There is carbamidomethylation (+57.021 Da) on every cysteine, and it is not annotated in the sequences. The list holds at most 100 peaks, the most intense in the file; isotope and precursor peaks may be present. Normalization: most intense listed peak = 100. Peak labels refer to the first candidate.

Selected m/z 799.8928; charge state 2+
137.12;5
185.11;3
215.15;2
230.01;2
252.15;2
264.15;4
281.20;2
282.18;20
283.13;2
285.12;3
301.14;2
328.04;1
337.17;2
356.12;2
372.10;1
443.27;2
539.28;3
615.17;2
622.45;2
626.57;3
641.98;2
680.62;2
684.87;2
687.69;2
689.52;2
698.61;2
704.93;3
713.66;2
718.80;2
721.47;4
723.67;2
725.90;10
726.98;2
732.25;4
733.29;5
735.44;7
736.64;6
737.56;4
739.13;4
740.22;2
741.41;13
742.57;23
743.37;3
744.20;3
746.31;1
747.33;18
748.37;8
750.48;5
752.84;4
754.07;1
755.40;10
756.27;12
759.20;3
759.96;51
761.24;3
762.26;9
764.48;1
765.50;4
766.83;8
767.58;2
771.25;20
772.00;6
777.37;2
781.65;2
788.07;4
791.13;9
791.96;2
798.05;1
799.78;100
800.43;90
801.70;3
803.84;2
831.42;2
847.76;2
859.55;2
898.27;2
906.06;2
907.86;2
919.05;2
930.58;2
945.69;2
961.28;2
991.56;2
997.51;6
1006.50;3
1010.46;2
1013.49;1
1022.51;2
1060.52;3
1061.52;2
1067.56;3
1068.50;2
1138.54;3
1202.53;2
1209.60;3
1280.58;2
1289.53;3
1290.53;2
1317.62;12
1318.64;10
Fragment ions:
* 185.11 = y1
* 230.01 = b3
* 264.15 = y2-18
* 282.18 = y2
* 301.14 = b4
* 372.10 = b5
* 443.27 = b6
* 539.28 = y4
* 733.29 = y15-18(2+)
* 742.57 = y15(2+)
* 747.33 = y6-18
* 765.50 = y6
* 791.13 = precursor-18(2+)
* 1010.46 = y8-18
* 1060.52 = b12
* 1061.52 = b12 isotope
* 1067.56 = y9-18
* 1138.54 = y10-18
* 1209.60 = y11-18
* 1280.58 = y12-18
* 1317.62 = b14
* 1318.64 = b14 isotope
ID: DGGAAAAGPR(+10.01)PEQEPR(+10.01) (prob. 99%)
Modifications: a heavy SILAC label on R10 and a heavy SILAC label on R16 | Chemical formula: C52[13C]12H103N15[15N]8O24 | Explained intensity: 21% | Bond coverage: 9 of 15 | Protein: E3 ubiquitin-protein ligase RNF169 (RNF169, Q8NCN4) | Residues: 146-161

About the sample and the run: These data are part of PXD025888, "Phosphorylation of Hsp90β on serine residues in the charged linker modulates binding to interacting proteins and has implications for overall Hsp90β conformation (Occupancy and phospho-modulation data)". Species of origin: Homo sapiens. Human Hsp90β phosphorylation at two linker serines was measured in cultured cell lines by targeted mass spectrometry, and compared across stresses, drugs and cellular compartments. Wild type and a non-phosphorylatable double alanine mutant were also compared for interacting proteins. Instrument for these spectra: Orbitrap Fusion. The fragment scans are low resolution (about ±0.5 m/z).